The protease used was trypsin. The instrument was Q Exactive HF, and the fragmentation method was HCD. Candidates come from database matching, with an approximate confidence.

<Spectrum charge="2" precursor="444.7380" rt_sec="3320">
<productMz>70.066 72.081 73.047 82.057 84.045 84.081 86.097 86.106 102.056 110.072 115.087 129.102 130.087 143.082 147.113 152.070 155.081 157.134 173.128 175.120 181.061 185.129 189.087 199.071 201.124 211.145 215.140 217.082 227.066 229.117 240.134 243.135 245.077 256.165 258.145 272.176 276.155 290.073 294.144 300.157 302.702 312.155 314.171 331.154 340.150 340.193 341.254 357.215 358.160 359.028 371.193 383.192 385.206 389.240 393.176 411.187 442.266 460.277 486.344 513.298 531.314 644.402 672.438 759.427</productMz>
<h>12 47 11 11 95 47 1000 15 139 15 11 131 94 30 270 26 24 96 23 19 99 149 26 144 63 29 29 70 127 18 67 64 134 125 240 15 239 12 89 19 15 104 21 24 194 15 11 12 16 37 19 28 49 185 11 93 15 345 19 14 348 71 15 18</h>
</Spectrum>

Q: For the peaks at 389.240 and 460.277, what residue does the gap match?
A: That is a gap of 71.037, so it matches alanine (A) (residue mass 71.037).

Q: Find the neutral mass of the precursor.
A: 887.461 Da, which is the difference m/z − 1.00728 multiplied by 2.

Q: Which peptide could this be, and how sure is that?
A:
* EDLAALEK: almost certain, 99%

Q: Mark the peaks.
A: y(1) at 147.113 | y(2) at 276.155 | y(3) at 389.240 | y(4) at 460.277 | y(5) at 531.314 | y(6) at 644.402 | y(7) at 759.427 | b(2) at 245.077 | b(3) at 358.160 | y(1)-H2O at 129.102 | y(1)-NH3 at 130.087 | y(2)-H2O at 258.145 | y(4)-H2O at 442.266 | y(5)-H2O at 513.298 | b(2)-H2O at 227.066 | b(3)-H2O at 340.150 | b(4)-H2O at 411.187 | a(1) at 102.056 | a(2) at 217.082 | int. AA-CO at 115.087 | int. AA at 143.082 | int. LA-CO at 157.134 | int. LA at 185.129 | int. DL-CO at 201.124 | int. LE-CO at 215.140 | int. DL at 229.117 | int. LE at 243.135 | int. LAA at 256.165 | int. DLA at 300.157 | int. ALE at 314.171 | int. DLAA at 371.193 | int. AALE at 385.206 | Imm-E-H2O at 84.045 | Imm-K-NH3 at 84.081 | Imm-L/I at 86.097

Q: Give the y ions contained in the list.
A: y1, y2, y3, y4, y5, y6 and y7.

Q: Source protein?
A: Tubulin alpha-2 chain (tba-2, P34690, Caenorhabditis elegans), residues 421 to 428 (not unique: other genes encoding it, 9).

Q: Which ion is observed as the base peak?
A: m/z 86.097: Imm-L/I, the immonium ion of leucine or isoleucine.